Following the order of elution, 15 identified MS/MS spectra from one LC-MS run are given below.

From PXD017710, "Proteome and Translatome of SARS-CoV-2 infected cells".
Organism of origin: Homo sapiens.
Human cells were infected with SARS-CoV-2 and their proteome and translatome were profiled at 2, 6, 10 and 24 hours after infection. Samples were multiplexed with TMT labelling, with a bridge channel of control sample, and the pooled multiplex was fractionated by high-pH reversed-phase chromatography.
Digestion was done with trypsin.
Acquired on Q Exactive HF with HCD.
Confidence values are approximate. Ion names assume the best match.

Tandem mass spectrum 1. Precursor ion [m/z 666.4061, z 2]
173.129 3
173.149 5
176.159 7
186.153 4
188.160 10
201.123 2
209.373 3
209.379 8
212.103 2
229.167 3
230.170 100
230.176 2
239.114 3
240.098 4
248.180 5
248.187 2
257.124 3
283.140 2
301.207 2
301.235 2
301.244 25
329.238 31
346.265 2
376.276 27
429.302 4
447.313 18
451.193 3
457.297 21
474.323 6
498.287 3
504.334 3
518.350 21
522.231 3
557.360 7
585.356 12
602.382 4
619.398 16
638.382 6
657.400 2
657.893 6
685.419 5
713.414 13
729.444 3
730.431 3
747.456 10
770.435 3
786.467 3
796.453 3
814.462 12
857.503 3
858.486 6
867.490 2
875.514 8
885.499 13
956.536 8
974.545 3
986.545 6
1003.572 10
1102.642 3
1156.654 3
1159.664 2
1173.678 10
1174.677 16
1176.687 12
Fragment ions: 230.17 -> intact tag, 257.12 -> internal QQ, 301.24 -> a1, 329.24 -> b1, 376.28 -> y1, 429.30 -> a2, 447.31 -> y2, 457.30 -> b2, 518.35 -> y3, 557.36 -> a3, 585.36 -> b3, 619.40 -> y4, 657.40 -> parent-H2O(2+), 657.89 -> parent-NH3(2+), 685.42 -> a4, 713.41 -> b4, 729.44 -> y5-H2O, 730.43 -> y5-NH3, 747.46 -> y5, 786.47 -> a5, 796.45 -> b5-H2O, 814.46 -> b5, 857.50 -> y6-H2O, 858.49 -> y6-NH3, 867.49 -> b6-H2O, 875.51 -> y6, 885.50 -> b6, 956.54 -> b7, 986.55 -> y7-NH3, 1003.57 -> y7
Possible identities:
- (+229.16)-VQQQTAAK(+229.16) (confident)
Theoretical neutral mass: 1330.7974 Da
Precursor mass error: +0.2 ppm
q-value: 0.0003
Stretches of unproven order: none

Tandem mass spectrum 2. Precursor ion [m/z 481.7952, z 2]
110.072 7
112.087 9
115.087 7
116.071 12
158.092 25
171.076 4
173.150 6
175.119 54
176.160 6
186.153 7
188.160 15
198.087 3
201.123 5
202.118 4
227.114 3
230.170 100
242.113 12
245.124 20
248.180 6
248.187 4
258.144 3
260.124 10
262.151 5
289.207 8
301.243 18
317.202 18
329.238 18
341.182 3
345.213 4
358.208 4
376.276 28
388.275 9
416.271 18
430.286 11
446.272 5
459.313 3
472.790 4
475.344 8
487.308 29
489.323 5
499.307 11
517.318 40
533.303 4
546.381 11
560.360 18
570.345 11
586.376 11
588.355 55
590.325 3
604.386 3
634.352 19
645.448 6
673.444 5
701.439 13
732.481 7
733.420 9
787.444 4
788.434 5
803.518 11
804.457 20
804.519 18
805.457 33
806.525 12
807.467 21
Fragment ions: 112.09 -> R-NH3 immonium, 158.09 -> y1-NH3, 175.12 -> y1, 230.17 -> intact tag, 242.11 -> internal TSA-H2O, 245.12 -> y2-NH3, 260.12 -> internal TSA, 262.15 -> y2, 301.24 -> a1, 329.24 -> b1, 358.21 -> y3-NH3, 430.29 -> b2, 446.27 -> y4, 472.79 -> parent-H2O(2+), 489.32 -> a3, 499.31 -> b3-H2O, 517.32 -> b3, 533.30 -> y5, 560.36 -> a4, 570.35 -> b4-H2O, 588.36 -> b4, 634.35 -> y6, 673.44 -> a5, 701.44 -> b5
Possible identities:
- (+229.16)-VTSALSR (confident)
Theoretical neutral mass: 961.5759 Da
Precursor mass error: -0.1 ppm
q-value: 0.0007
Stretches of unproven order: none

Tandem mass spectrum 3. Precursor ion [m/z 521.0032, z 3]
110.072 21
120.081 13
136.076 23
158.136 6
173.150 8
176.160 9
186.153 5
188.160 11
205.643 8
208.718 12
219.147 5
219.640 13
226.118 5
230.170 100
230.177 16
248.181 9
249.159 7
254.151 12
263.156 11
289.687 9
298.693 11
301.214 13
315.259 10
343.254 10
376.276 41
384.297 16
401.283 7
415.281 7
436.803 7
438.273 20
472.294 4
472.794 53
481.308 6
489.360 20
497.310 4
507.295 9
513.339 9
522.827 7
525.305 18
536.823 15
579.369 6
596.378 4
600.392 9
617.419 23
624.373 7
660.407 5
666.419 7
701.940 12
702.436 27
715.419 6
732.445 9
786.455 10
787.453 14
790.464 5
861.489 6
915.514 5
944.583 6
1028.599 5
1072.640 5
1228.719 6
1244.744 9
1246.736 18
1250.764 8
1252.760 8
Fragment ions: 230.17 -> intact tag, 315.26 -> a1, 343.25 -> b1, 376.28 -> y1, 415.28 -> b3(2+), 472.79 -> b4(2+), 489.36 -> y2, 536.82 -> b5(2+), 600.39 -> y3-NH3, 617.42 -> y3, 715.42 -> y4-NH3, 732.45 -> y4, 861.49 -> y5, 944.58 -> b4, 1072.64 -> b5
Possible identities:
- (+229.16)-LK(+229.16)EDQIK(+229.16) (confident)
Theoretical neutral mass: 1559.9855 Da
Precursor mass error: +1.4 ppm
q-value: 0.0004
Stretches of unproven order: none

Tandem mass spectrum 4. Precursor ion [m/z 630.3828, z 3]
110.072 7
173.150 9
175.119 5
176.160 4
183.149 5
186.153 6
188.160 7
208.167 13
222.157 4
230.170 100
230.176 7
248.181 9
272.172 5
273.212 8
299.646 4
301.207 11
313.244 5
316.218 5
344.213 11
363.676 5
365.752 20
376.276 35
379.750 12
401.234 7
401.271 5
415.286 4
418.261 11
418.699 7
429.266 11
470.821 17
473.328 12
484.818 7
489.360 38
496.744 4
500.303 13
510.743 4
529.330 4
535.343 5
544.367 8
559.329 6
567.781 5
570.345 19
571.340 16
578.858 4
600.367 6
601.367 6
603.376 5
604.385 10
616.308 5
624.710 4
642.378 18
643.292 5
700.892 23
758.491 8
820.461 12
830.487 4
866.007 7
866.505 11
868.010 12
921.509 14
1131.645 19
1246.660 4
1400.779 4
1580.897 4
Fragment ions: 230.17 -> intact tag, 316.22 -> a1, 344.21 -> b1, 376.28 -> y1, 379.75 -> b3(2+), 401.23 -> b2, 484.82 -> b5(2+), 489.36 -> y2, 535.34 -> b6(2+), 570.35 -> b7-NH3(2+), 578.86 -> b7(2+), 604.39 -> y3, 624.71 -> parent-NH3(3+), 643.29 -> internal PITSED, 700.89 -> b9(2+), 758.49 -> b3, 820.46 -> y5, 921.51 -> y6, 1131.65 -> y8, 1400.78 -> b9
Possible identities:
- (+229.16)-NGK(+229.16)PITSEDIK(+229.16) (confident)
Theoretical neutral mass: 1888.1238 Da
Precursor mass error: +1.5 ppm
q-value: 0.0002
Stretches of unproven order: P4-I5

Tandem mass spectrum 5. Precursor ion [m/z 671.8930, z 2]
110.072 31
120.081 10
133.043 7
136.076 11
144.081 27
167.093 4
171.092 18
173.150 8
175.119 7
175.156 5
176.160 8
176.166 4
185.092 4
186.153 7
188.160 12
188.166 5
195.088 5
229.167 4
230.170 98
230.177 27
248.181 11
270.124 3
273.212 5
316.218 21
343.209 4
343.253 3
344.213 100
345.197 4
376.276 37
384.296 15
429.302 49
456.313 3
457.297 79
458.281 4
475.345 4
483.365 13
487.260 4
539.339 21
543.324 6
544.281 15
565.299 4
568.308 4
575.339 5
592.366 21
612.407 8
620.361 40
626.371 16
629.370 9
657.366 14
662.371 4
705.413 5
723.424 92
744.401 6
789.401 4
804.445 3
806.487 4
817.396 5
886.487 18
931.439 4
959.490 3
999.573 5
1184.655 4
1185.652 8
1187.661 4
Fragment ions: 136.08 -> Y immonium, 185.09 -> internal PS, 230.17 -> intact tag, 316.22 -> a1, 344.21 -> b1, 376.28 -> y1, 429.30 -> a2, 457.30 -> b2, 539.34 -> y2, 592.37 -> a3, 620.36 -> b3, 626.37 -> y3, 705.41 -> y4-H2O, 723.42 -> y4, 804.45 -> b5, 886.49 -> y5, 999.57 -> y6
Possible identities:
- (+229.16)-NLYPSYK(+229.16) (confident)
Theoretical neutral mass: 1341.7698 Da
Precursor mass error: +1.2 ppm
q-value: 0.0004
Stretches of unproven order: none

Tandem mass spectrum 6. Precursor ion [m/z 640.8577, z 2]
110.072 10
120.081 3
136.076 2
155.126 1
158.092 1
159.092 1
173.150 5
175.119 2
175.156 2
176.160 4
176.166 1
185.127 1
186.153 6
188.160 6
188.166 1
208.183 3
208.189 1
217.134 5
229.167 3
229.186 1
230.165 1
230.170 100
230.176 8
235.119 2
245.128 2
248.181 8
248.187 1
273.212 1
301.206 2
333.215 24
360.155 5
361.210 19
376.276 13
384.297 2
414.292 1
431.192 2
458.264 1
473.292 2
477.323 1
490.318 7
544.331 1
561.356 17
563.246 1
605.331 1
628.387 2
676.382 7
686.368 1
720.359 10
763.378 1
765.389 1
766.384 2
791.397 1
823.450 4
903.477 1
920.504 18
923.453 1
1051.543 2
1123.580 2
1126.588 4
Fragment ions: 120.08 -> F immonium, 230.17 -> intact tag, 333.22 -> a1, 360.16 -> internal PFD, 361.21 -> b1, 376.28 -> y1, 431.19 -> internal PFDA, 458.26 -> b2, 473.29 -> y2-NH3, 490.32 -> y2, 544.33 -> y3-NH3, 561.36 -> y3, 605.33 -> b3, 676.38 -> y4, 720.36 -> b4, 791.40 -> b5, 823.45 -> y5, 903.48 -> y6-NH3, 920.50 -> y6
Possible identities:
- (+229.16)-MPFDANK(+229.16) (confident)
Theoretical neutral mass: 1279.7000 Da
Precursor mass error: +0.6 ppm
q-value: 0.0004
Stretches of unproven order: none

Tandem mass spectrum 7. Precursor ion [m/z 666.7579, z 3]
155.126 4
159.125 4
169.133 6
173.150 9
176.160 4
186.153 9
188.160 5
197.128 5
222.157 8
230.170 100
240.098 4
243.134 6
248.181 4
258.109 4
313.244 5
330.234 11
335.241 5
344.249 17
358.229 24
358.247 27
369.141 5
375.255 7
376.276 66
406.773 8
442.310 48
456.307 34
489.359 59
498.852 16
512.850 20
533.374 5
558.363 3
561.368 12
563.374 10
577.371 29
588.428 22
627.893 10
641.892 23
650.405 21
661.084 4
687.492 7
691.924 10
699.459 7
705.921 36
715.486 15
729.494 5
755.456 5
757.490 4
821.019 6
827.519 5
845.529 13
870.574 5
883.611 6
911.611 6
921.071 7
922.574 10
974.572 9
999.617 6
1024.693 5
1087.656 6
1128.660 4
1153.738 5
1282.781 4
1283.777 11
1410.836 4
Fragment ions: 169.13 -> internal PV-CO, 197.13 -> internal PV, 230.17 -> intact tag, 240.10 -> internal EQ-H2O, 243.13 -> internal LE, 258.11 -> internal EQ, 330.23 -> a1, 358.23 -> b1, 358.25 -> b2(2+), 376.28 -> y1, 406.77 -> b3(2+), 456.31 -> b4(2+), 489.36 -> y2, 512.85 -> b5(2+), 577.37 -> b6(2+), 588.43 -> y3, 641.89 -> b7(2+), 661.08 -> parent-NH3(3+), 687.49 -> a2, 699.46 -> y4-NH3, 705.92 -> b8(2+), 715.49 -> b2, 755.46 -> b9(2+), 821.02 -> y10(2+), 827.52 -> y5-H2O, 845.53 -> y5, 883.61 -> a4, 911.61 -> b4, 974.57 -> y6, 1024.69 -> b5, 1087.66 -> y7, 1153.74 -> b6, 1282.78 -> b7, 1283.78 -> y9, 1410.84 -> b8
Possible identities:
- (+229.16)-QK(+229.16)PVLEEQVIK(+229.16) (confident)
Theoretical neutral mass: 1997.2493 Da
Precursor mass error: +1.3 ppm
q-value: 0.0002
Stretches of unproven order: none

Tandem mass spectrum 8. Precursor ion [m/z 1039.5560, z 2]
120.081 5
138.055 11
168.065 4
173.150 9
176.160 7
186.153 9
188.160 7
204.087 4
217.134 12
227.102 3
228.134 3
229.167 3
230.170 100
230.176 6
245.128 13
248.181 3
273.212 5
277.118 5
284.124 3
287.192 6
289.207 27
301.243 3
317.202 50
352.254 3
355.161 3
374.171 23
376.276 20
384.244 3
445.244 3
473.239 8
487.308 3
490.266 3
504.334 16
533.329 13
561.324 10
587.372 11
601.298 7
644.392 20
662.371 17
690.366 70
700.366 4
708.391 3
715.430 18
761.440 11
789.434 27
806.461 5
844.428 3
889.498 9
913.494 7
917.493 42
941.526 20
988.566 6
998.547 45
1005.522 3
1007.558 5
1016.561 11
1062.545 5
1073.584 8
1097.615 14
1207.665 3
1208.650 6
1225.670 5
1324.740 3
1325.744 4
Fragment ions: 120.08 -> F immonium, 217.13 -> internal PF-CO, 227.10 -> internal PE, 228.13 -> internal VQ, 230.17 -> intact tag, 245.13 -> internal PF, 277.12 -> internal FE, 284.12 -> internal GPE, 289.21 -> a1, 317.20 -> b1, 355.16 -> internal GPEA, 374.17 -> internal PFE, 376.28 -> y1, 473.24 -> internal PFEV, 487.31 -> y2-NH3, 504.33 -> y2, 533.33 -> a3, 561.32 -> b3, 587.37 -> y3-CH4SO, 601.30 -> internal PFEVQ, 644.39 -> y4-CH4SO, 662.37 -> a4, 690.37 -> b4, 700.37 -> internal PFEVQV, 708.39 -> y4, 715.43 -> y5-CH4SO, 761.44 -> a5, 789.43 -> b5, 889.50 -> a6, 917.49 -> b6, 941.53 -> y7-CH4SO, 988.57 -> a7, 998.55 -> b7-H2O, 1005.52 -> y7, 1007.56 -> parent-CH4SO(2+), 1016.56 -> b7, 1062.55 -> y8, 1073.58 -> b8, 1097.62 -> y9-CH4SO, 1225.67 -> y10-CH4SO, 1324.74 -> y11-CH4SO, 1325.74 -> y11-CH4SO isotope
Possible identities:
- (+229.16)-SPFEVQVGPEAGM(+15.99)QK(+229.16) (confident)
Theoretical neutral mass: 2077.0920 Da
Precursor mass error: +2.6 ppm
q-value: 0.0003
Stretches of unproven order: P2-F3, P9-A11, G12-M13

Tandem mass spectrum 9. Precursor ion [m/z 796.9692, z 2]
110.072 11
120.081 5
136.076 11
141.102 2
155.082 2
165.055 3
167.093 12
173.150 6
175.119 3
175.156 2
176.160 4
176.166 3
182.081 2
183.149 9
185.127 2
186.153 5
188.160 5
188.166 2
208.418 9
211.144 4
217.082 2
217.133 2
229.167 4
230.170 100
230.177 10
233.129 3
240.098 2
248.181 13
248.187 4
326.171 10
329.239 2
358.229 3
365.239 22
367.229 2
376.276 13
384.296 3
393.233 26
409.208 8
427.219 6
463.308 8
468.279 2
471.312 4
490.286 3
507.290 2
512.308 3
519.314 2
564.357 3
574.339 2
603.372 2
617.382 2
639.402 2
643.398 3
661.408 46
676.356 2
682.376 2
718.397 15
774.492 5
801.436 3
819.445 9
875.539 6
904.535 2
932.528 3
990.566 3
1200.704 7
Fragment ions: 136.08 -> Y immonium, 230.17 -> intact tag, 326.17 -> internal PID, 365.24 -> a1, 376.28 -> y1, 393.23 -> b1, 427.22 -> internal PIDT, 463.31 -> y2, 490.29 -> b2, 564.36 -> y3, 603.37 -> b3, 643.40 -> y4-H2O, 661.41 -> y4, 718.40 -> b4, 774.49 -> y5, 801.44 -> b5-H2O, 819.45 -> b5, 875.54 -> y6, 904.54 -> a6, 932.53 -> b6, 990.57 -> y7, 1200.70 -> y9
Possible identities:
- (+229.16)-YPIDTLPTSK(+229.16) (confident)
Theoretical neutral mass: 1591.9227 Da
Precursor mass error: +0.7 ppm
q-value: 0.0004
Stretches of unproven order: none

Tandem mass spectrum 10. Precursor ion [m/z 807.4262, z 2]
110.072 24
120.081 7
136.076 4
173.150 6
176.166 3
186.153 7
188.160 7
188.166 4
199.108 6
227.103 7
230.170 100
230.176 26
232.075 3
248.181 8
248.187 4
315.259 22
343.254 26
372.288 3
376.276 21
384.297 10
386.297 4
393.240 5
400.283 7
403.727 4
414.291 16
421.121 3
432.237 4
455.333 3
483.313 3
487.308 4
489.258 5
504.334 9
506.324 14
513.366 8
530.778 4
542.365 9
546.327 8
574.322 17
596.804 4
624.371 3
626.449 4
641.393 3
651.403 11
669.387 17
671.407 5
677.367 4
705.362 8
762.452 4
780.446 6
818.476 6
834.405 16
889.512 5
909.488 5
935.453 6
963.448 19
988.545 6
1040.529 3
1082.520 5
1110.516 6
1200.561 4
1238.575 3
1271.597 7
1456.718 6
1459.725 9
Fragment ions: 120.08 -> F immonium, 230.17 -> intact tag, 315.26 -> a1, 343.25 -> b1, 376.28 -> y1, 386.30 -> a2, 414.29 -> b2, 421.12 -> internal C(+57.02)ME, 487.31 -> y2-NH3, 504.33 -> y2, 546.33 -> a3, 574.32 -> b3, 651.40 -> y3, 677.37 -> a4, 705.36 -> b4, 780.45 -> y4, 834.41 -> b5, 909.49 -> y5, 935.45 -> a6, 963.45 -> b6, 1040.53 -> y6, 1082.52 -> a7, 1110.52 -> b7, 1200.56 -> y7, 1238.58 -> b8, 1271.60 -> y8
Possible identities:
- (+229.16)-LAC(+57.02)MEEFQK(+229.16) (confident)
Theoretical neutral mass: 1612.8359 Da
Precursor mass error: +1.2 ppm
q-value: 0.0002
Stretches of unproven order: none

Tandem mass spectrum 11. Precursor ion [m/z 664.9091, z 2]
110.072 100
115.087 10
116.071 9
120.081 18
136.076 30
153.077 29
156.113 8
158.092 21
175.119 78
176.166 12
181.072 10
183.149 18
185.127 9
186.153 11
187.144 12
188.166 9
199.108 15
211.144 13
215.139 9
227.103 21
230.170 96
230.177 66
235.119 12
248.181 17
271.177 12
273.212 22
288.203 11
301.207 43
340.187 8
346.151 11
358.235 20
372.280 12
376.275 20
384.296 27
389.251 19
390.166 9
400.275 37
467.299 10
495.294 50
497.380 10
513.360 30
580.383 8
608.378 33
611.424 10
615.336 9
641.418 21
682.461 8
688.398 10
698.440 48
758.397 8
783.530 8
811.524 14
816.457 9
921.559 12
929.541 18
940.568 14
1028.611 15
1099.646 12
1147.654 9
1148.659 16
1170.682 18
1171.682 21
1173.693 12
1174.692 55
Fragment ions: 158.09 -> y1-NH3, 175.12 -> y1, 230.17 -> intact tag, 271.18 -> y2-NH3, 273.21 -> a1, 288.20 -> y2, 301.21 -> b1, 372.28 -> a2, 389.25 -> y3, 400.28 -> b2, 513.36 -> b3, 641.42 -> b4, 688.40 -> y6, 698.44 -> b5, 783.53 -> a6, 811.52 -> b6, 816.46 -> y7, 929.54 -> y8, 940.57 -> b7, 1028.61 -> y9
Possible identities:
- (+229.16)-AVIQGLETLR (confident)
Theoretical neutral mass: 1327.8026 Da
Precursor mass error: +0.8 ppm
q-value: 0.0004
Stretches of unproven order: none

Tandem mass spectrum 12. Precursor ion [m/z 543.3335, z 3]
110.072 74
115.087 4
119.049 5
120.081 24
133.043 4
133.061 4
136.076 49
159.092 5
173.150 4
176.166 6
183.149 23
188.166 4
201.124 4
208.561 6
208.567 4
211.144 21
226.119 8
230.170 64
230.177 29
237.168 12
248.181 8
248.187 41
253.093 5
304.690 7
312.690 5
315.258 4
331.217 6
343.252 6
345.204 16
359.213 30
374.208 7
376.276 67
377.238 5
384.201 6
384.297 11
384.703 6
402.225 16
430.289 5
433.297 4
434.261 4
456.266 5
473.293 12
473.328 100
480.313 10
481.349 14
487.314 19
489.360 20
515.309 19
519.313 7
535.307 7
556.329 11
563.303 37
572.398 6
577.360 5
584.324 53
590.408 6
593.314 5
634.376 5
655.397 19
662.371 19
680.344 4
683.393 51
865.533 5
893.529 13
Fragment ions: 136.08 -> Y immonium, 230.17 -> intact tag, 237.17 -> y2(2+), 331.22 -> a1, 359.21 -> b1, 374.21 -> internal PLY, 376.28 -> y1, 456.27 -> b2, 473.33 -> y2, 556.33 -> a3, 572.40 -> y3, 584.32 -> b3, 655.40 -> a4, 683.39 -> b4, 865.53 -> a6, 893.53 -> b6
Possible identities:
- (+229.16)-EPQVPLYVPK(+229.16) (confident)
Theoretical neutral mass: 1626.9751 Da
Precursor mass error: +2.2 ppm
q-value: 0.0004
Stretches of unproven order: P5-L6

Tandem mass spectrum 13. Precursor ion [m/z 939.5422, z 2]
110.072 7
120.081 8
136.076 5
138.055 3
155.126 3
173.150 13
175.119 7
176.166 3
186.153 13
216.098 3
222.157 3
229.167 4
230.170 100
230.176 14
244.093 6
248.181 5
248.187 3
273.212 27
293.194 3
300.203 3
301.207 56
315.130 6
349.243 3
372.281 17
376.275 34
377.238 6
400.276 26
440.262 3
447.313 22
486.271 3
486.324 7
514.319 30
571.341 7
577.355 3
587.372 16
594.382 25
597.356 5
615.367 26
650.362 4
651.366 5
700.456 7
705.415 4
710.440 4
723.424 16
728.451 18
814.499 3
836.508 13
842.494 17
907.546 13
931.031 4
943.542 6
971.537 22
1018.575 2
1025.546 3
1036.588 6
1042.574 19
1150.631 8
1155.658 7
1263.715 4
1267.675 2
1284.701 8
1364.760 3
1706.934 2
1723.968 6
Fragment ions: 120.08 -> F immonium, 216.10 -> internal NT, 230.17 -> intact tag, 244.09 -> internal NE, 273.21 -> a1, 301.21 -> b1, 315.13 -> internal NEA, 372.28 -> a2, 376.28 -> y1, 400.28 -> b2, 447.31 -> y2, 486.32 -> a3, 514.32 -> b3, 577.36 -> y3-NH3, 587.37 -> a4, 594.38 -> y3, 597.36 -> b4-H2O, 615.37 -> b4, 700.46 -> a5, 705.42 -> y4-H2O, 710.44 -> b5-H2O, 723.42 -> y4, 728.45 -> b5, 814.50 -> a6, 836.51 -> y5, 842.49 -> b6, 907.55 -> y6, 931.03 -> parent-NH3(2+), 943.54 -> a7, 971.54 -> b7, 1018.58 -> y7-H2O, 1025.55 -> b8-NH3, 1036.59 -> y7, 1042.57 -> b8, 1150.63 -> y8, 1155.66 -> b9, 1263.72 -> y9, 1267.68 -> b10-NH3, 1284.70 -> b10, 1364.76 -> y10
Possible identities:
- (+229.16)-AVNTLNEALEFAK(+229.16) (confident)
Theoretical neutral mass: 1877.0664 Da
Precursor mass error: +1.8 ppm
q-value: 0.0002
Stretches of unproven order: none

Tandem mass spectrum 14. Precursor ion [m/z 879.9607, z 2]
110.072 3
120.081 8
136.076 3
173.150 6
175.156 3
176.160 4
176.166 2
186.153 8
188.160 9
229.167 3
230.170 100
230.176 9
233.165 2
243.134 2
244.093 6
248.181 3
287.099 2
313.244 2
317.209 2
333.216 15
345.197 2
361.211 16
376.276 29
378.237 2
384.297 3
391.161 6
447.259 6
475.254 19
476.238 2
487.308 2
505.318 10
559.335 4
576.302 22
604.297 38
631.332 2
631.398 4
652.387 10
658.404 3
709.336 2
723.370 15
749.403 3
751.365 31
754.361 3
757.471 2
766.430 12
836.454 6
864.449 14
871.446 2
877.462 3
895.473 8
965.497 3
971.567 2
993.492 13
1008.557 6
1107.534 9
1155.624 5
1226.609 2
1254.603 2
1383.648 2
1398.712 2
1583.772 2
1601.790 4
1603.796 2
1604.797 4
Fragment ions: 120.08 -> F immonium, 230.17 -> intact tag, 243.13 -> internal LE, 244.09 -> internal NE, 333.22 -> a1, 361.21 -> b1, 376.28 -> y1, 391.16 -> internal NEF, 447.26 -> a2, 475.25 -> b2, 487.31 -> y2-H2O, 505.32 -> y2, 576.30 -> a3, 604.30 -> b3, 652.39 -> y3, 723.37 -> a4, 749.40 -> y4-NH3, 751.37 -> b4, 766.43 -> y4, 836.45 -> a5, 864.45 -> b5, 871.45 -> parent-NH3(2+), 877.46 -> y5-H2O, 895.47 -> y5, 965.50 -> a6, 993.49 -> b6, 1008.56 -> y6, 1107.53 -> b7, 1155.62 -> y7, 1226.61 -> a8, 1254.60 -> b8, 1383.65 -> b9, 1398.71 -> y9
Possible identities:
- (+229.16)-MNEFLENFEK(+229.16) (confident)
Theoretical neutral mass: 1757.9064 Da
Precursor mass error: +0.3 ppm
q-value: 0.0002
Stretches of unproven order: none

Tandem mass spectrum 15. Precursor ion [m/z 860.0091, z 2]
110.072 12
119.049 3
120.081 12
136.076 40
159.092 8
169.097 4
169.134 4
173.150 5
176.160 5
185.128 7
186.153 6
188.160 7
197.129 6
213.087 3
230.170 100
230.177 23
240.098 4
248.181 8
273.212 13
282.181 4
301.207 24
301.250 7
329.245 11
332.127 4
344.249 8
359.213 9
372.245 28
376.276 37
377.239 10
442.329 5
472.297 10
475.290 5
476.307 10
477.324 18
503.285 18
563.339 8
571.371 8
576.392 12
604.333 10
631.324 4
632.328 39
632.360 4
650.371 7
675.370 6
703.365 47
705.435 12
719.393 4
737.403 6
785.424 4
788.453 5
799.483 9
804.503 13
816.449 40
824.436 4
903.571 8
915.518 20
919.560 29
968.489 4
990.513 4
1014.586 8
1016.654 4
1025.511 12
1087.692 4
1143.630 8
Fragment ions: 185.13 -> internal AL, 230.17 -> intact tag, 273.21 -> a1, 301.21 -> b1, 332.13 -> internal AME, 344.25 -> a2, 372.25 -> b2, 376.28 -> y1, 475.29 -> a3, 477.32 -> y2, 503.29 -> b3, 576.39 -> y3, 604.33 -> a4, 632.33 -> b4, 675.37 -> a5, 703.37 -> b5, 705.44 -> y4, 788.45 -> a6, 804.50 -> y5, 816.45 -> b6, 903.57 -> y6, 915.52 -> b7, 1014.59 -> b8, 1016.65 -> y7, 1087.69 -> y8, 1143.63 -> b9
Possible identities:
- (+229.16)-AAMEALVVEVTK(+229.16) (confident)
Theoretical neutral mass: 1718.0054 Da
Precursor mass error: -1.0 ppm
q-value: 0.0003
Stretches of unproven order: none